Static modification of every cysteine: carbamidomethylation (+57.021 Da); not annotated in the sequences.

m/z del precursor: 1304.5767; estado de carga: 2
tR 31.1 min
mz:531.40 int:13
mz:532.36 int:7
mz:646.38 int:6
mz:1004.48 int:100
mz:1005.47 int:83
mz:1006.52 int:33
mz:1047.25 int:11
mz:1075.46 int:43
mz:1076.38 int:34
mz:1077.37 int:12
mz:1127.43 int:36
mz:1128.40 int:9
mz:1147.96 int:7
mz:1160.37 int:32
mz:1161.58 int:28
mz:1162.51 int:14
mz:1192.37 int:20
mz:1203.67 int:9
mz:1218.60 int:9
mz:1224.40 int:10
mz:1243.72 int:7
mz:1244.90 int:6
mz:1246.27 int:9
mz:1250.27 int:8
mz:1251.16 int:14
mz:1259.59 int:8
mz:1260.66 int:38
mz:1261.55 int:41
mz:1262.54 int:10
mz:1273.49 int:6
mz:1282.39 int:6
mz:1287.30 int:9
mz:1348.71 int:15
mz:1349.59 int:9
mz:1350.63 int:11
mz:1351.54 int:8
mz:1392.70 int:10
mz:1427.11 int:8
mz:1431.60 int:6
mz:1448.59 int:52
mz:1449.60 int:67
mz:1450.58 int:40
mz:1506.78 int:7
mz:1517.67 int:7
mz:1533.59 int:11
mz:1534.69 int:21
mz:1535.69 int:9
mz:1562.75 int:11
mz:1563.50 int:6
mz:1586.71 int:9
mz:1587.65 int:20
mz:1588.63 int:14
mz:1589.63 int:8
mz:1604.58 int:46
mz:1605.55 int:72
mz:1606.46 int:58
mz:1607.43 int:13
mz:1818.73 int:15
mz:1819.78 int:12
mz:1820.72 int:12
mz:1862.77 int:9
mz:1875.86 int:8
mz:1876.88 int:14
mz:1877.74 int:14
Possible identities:
  ILECGCGPCIGMGQAPCTDGVSLR	high, 90%
Mods: only the fixed ones
Elemental formula: C104H174N32O36S5
Calculated monoisotopic mass: 2607.1372 Da
Precursor error: +0.6 ppm
Explained intensity: 39%
Neutral mass: 2607.139 Da
Order taken from the database: I1-E3, C4-C6, P8-C9, G11-M12, P16-T18, G20-R24
Identified fragments:
| m/z | ion |
|---|---|
| 531.40 | y5 |
| 646.38 | y6 |
| 1004.48 | y9 |
| 1047.25 | b9 |
| 1075.46 | y10 |
| 1076.38 | y10 isotope |
| 1127.43 | y21 2+ |
| 1160.37 | b10 |
| 1203.67 | y11 |
| 1260.66 | y12 |
| 1431.60 | y14-NH3 |
| 1448.59 | y14 |
| 1533.59 | b14 |
| 1587.65 | b15-NH3 |
| 1588.63 | b15-NH3 isotope |
| 1604.58 | b15 |
| 1818.73 | y17 |
| 1819.78 | y17 isotope |
| 1875.86 | y18 |

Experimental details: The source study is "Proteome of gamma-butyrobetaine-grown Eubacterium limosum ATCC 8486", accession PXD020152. Sample source (organism): Eubacterium limosum. The sample: strain: ATCC 8486; genome: CP019962.1; material: cells; treatment: gamma-butyrobetaine as growth substrate; dose: 50 mM; medium: defined anaerobic low salt medium. Proteins were cut into peptides with trypsin. For these measurements the instrument was Orbitrap Fusion. The fragment scans are low resolution (about ±0.5 m/z).